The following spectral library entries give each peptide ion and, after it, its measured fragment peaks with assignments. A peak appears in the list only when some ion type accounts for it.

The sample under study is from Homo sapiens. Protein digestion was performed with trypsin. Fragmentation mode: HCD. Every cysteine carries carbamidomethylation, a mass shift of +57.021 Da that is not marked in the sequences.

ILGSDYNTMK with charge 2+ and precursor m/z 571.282
-----
104.054;3 "immonium M"
129.102;33 "y1-18"
130.086;13 "y1-17"
136.076;23 "immonium Y"
147.113;24 "y1"
171.112;4 "int(LG)"
199.181;100 "a2"
216.097;3 "int(NT)"
227.175;21 "b2"
278.154;3 "y2"
379.202;9 "y3"
493.246;4 "y4"
656.306;14 "y5"
858.362;4 "y7"
897.374;5 "y8-18"
915.386;81 "y8"
1028.474;22 "y9"
-----
Certainty: 99%

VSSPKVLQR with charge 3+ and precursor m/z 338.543
-----
147.076;6 "int(SS-28)"
159.113;9 "a2"
175.071;4 "int(SS)"
175.119;19 "y1"
187.108;7 "b2"
226.155;25 "int(PK)"
303.178;6 "y2"
370.743;100 "y6^2"
414.259;33 "y7^2"
416.261;28 "y3"
448.769;8 "y8-18^2"
457.775;62 "y8^2"
515.331;68 "y4"
643.431;28 "y5"
740.478;25 "y6"
-----
Certainty: 99%